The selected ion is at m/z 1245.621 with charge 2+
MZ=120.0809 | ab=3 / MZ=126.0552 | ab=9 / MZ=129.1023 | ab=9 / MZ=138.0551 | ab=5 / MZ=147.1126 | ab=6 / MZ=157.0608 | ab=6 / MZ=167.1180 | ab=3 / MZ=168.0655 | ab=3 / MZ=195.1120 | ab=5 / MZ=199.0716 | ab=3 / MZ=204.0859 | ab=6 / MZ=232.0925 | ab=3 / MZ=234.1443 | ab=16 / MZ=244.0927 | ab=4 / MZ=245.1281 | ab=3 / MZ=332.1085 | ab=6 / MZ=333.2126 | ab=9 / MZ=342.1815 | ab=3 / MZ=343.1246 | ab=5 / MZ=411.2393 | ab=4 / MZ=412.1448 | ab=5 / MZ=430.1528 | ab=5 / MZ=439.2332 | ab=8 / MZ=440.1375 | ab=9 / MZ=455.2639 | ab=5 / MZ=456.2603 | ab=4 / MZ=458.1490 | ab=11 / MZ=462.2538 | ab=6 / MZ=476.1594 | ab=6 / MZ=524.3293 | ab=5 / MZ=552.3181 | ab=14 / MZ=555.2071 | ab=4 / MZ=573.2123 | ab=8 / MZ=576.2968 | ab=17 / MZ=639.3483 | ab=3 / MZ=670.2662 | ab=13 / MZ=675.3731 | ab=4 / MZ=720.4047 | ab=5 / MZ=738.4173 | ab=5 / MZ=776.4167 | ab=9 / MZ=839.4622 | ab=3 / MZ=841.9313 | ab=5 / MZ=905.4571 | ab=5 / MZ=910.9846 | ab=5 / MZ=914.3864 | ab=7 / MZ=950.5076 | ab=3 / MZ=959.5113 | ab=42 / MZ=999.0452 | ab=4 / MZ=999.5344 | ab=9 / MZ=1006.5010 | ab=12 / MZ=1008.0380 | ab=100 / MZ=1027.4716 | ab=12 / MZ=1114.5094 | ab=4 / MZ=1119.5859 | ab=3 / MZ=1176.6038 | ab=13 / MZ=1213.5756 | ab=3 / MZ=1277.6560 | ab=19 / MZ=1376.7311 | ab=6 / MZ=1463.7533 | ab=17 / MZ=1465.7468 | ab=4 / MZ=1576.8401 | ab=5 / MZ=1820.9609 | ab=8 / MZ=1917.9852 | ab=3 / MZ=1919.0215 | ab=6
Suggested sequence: SGSEDPPPFLSVTGLTETVNEVSK
How sure: very strong
Not ruled out: none in contention
Chemical formula: C108H172N26O41; Monoisotopic mass: 2489.2173 Da; Bonds covered: 18 of 23; Protein: T-complex protein 11 homolog (TCP11, Q8WWU5); Observed mass: 2489.227 Da; Order not fixed by the main ion series: S1-S3, E4-D5, P8-F9, T18-V19
Ions assigned: 120.0809 = imm F | 129.1023 = y1-H2O | 147.1126 = y1 | 167.1180 = internal PP-CO | 195.1120 = internal PP | 232.0925 = b3 | 234.1443 = y2 | 244.0927 = internal NE | 245.1281 = internal PF | 332.1085 = internal SED | 333.2126 = y3 | 342.1815 = internal PPF | 343.1246 = b4-H2O | 439.2332 = internal PPPF | 455.2639 = internal PPFL | 458.1490 = b5-H2O | 462.2538 = y4 | 476.1594 = b5 | 552.3181 = internal PPPFL | 555.2071 = b6-H2O | 573.2123 = b6 | 576.2968 = y5 | 639.3483 = internal PPPFLS | 670.2662 = b7 | 776.4167 = y7 | 905.4571 = y8 | 910.9846 = y17^2 | 914.3864 = b9 | 950.5076 = y18-H2O^2 | 959.5113 = y18^2 | 1006.5010 = y9 | 1008.0380 = y19^2 | 1027.4716 = b10 | 1114.5094 = b11 | 1119.5859 = y10 | 1176.6038 = y11 | 1213.5756 = b12 | 1277.6560 = y12 | 1376.7311 = y13 | 1463.7533 = y14 | 1576.8401 = y15 | 1820.9609 = y17

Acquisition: Material from Homo sapiens was analysed. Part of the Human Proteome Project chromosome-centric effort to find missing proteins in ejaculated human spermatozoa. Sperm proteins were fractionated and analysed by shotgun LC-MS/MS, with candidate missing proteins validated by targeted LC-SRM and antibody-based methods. The sample: material: ejaculated spermatozoa. Proteins were cut into peptides with trypsin. Fragmentation: HCD.